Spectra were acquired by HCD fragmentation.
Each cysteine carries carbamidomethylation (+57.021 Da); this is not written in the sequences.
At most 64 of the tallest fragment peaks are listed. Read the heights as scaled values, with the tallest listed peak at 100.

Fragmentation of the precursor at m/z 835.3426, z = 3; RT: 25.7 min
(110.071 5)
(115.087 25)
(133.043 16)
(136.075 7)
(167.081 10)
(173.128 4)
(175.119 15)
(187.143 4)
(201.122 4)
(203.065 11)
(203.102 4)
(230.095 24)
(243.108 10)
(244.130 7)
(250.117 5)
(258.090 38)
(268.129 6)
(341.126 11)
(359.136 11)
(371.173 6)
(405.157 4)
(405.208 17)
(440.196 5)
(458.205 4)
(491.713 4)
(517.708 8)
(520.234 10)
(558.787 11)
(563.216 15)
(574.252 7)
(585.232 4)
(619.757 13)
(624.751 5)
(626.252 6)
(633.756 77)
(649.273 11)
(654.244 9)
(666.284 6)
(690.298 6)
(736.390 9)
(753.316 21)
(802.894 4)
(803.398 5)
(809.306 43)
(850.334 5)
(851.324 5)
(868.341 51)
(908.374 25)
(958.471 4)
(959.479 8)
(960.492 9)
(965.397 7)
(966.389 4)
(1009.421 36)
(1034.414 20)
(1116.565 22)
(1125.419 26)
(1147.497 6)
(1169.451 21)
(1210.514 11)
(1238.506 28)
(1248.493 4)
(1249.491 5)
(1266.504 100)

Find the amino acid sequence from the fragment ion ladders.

The precursor appears at m/z 835.3426 with charge 3+; its neutral mass is 2503.006 Da.

y-ion series, C-terminus onward, starting at 19.018 (water plus a proton):
y1 175.119: +156.101 = R
y3 405.208: +230.089 = a gap that could be E + T, or M + V
y4 520.234: +115.026 = D
y5 649.273: +129.039 = E
y6 809.306: +160.033 = C(+57.02)
y7 908.374: +99.068 = V
y8 1009.421: +101.047 = T
y9 1169.451: +160.030 = C(+57.02)
y10 1266.504: +97.053 = P
Spacing between the final y ion and MH+: 1237.51 = an open gap

b series read N-terminus first; origin at a proton (1.007):
b2 203.065: +202.058 = a gap that could be A + M, or D + S
b? 654.244: +451.179 = an open gap
b? 753.316: +99.072 = V
b? 868.341: +115.025 = D
b? 965.397: +97.056 = P
b? 1125.419: +160.022 = C(+57.02)
b? 1238.506: +113.087 = L/I

Sequence with mass gaps: {202.058}{451.179}VDPCLPCTVCED{230.089}R. Read L as L or I.

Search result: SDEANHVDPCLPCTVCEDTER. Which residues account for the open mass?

SD accounts for the 202.058 gap (calc. 202.059).
EANH accounts for the 451.179 gap (calc. 451.182).
TE accounts for the 230.089 gap (calc. 230.090).
Peptide mass: 2503.005 Da (calculated).

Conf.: near certain
Labelled peaks: [(110.07, "Imm-H"), (133.04, "Imm-C(cam)"), (173.13, "internal TV-28"), (175.12, "y1"), (201.12, "internal TV"), (203.07, "b2"), (230.10, "internal PC-28"), (258.09, "internal PC"), (341.13, "internal PCT-18"), (359.14, "internal PCT"), (371.17, "internal PCL"), (405.16, "y6^2+"), (405.21, "y3"), (458.21, "internal PCTV"), (520.23, "y4"), (563.22, "b10^2+"), (585.23, "y9^2+"), (619.76, "b11^2+"), (624.75, "y10-18^2+"), (626.25, "a6"), (633.76, "y10^2+"), (649.27, "y5"), (654.24, "b6"), (690.30, "y11^2+"), (753.32, "b7"), (809.31, "y6"), (850.33, "b8-18"), (868.34, "b8"), (908.37, "y7"), (965.40, "b9"), (1009.42, "y8"), (1125.42, "b10"), (1169.45, "y9"), (1210.51, "a11"), (1238.51, "b11"), (1248.49, "y10-18"), (1249.49, "y10-18 isotope"), (1266.50, "y10")]